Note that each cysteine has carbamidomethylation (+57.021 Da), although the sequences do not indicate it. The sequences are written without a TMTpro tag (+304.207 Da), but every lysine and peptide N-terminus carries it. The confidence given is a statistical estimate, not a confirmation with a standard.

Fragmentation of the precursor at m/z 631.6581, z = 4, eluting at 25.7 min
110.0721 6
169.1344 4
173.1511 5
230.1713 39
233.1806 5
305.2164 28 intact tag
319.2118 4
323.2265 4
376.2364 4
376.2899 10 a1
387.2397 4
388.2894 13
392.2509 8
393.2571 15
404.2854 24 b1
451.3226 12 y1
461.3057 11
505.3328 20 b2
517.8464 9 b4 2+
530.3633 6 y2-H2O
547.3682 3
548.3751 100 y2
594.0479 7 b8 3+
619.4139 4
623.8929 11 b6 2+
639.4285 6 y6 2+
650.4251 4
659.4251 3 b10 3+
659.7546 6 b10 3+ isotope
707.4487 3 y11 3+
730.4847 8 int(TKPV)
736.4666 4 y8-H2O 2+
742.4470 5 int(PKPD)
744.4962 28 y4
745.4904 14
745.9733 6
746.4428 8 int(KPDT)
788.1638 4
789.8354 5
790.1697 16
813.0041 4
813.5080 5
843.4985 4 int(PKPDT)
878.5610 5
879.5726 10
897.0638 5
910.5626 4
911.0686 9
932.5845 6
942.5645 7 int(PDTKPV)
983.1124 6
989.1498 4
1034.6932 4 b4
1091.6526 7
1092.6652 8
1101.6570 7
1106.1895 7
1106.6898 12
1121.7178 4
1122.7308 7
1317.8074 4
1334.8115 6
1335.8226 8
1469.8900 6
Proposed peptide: VTPKPDTKPVPK
Match confidence: 99%
Mass error: +3.6 ppm | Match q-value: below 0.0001 | Protein: Protein piccolo (Pclo, Q9QYX7) | Order taken from the database: P3-K4, P5-D6, T7-K8, P9-V10

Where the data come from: The sample was obtained from Mus musculus. The sample: material: medial prefrontal cortex. The digestion used trypsin. Source instrument: Orbitrap Fusion Lumos.